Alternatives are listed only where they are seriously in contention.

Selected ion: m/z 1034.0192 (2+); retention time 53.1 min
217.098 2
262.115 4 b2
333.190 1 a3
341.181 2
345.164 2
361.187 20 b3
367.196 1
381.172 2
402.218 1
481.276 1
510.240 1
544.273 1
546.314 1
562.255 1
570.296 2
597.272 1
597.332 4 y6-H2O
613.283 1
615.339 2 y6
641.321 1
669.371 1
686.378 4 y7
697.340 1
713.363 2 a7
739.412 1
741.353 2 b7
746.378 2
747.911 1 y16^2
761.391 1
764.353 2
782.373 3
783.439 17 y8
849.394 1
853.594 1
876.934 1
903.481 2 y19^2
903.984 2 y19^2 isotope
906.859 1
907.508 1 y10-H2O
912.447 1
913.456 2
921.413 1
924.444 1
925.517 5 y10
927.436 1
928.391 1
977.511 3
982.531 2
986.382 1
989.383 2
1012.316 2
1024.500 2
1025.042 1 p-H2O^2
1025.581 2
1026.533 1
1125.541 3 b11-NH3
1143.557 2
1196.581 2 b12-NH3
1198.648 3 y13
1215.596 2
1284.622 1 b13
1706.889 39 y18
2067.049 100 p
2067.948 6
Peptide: NFVPDPAQSSVAAPAAQTKPA
Confidence in the match: strong, 90%
Calculated monoisotopic mass: 2066.0433 Da | Error: -9.4 ppm | Matched intensity: 75% | Bond coverage: 9 of 20 | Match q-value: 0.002 | Observed mass: 2066.024 Da | Specificity: one end was not made by the enzyme

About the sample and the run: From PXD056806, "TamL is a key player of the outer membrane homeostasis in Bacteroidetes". Sample from Flavobacterium johnsoniae. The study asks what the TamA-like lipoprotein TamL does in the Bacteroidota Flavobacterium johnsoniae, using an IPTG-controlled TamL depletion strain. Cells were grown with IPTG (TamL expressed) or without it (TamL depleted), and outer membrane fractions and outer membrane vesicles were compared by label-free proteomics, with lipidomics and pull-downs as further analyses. Experimental condition: medium: CYE medium. Proteins were digested with trypsin. The experiment used timsTOF Pro as its mass spectrometer.